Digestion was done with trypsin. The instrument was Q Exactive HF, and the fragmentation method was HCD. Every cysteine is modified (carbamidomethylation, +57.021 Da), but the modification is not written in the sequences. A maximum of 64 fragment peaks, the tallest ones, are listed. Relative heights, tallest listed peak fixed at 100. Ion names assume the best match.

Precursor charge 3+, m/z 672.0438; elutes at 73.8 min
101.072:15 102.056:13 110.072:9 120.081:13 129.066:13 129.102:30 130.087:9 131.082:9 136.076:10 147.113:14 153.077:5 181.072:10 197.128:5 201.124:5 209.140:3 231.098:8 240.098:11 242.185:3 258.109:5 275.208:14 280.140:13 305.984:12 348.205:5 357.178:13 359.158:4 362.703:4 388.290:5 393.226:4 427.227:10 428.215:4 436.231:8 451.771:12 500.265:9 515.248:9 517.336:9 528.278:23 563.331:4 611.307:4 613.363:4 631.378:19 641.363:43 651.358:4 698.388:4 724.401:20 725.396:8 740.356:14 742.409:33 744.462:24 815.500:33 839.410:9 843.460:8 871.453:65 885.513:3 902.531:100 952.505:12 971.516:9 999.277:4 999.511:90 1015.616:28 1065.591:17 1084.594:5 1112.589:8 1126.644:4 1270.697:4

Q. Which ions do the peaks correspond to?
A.
- 147.11: y1
- 275.21: y2
- 388.29: y3
- 517.34: y4
- 631.38: y5
- 744.46: y6
- 815.50: y7
- 902.53: y8
- 451.77: y8^2
- 1015.62: y9
- 528.28: b4
- 641.36: b5
- 742.41: b6
- 871.45: b7
- 436.23: b7^2
- 999.51: b8
- 500.27: b8^2
- 1112.59: b9
- 129.10: y1-H2O
- 130.09: y1-NH3
- 613.36: y5-H2O
- 885.51: y8-NH3
- 1126.64: y10-NH3
- 563.33: y10-H2O^2
- 724.40: b6-H2O
- 362.70: b6-H2O^2
- 427.23: b7-H2O^2
- 843.46: a7
- 971.52: a8
- 1084.59: a9
- 201.12: int IS
- 231.10: int TE
- 240.10: int EQ-H2O
- 242.19: int LK
- 258.11: int EQ
- 357.18: int LNE
- 359.16: int TEQ
- 428.22: int ALNE
- 101.07: imm(Q)
- 102.06: imm(E)

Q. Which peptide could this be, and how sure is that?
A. LREEITEQISALNELKK
ID confidence: 99%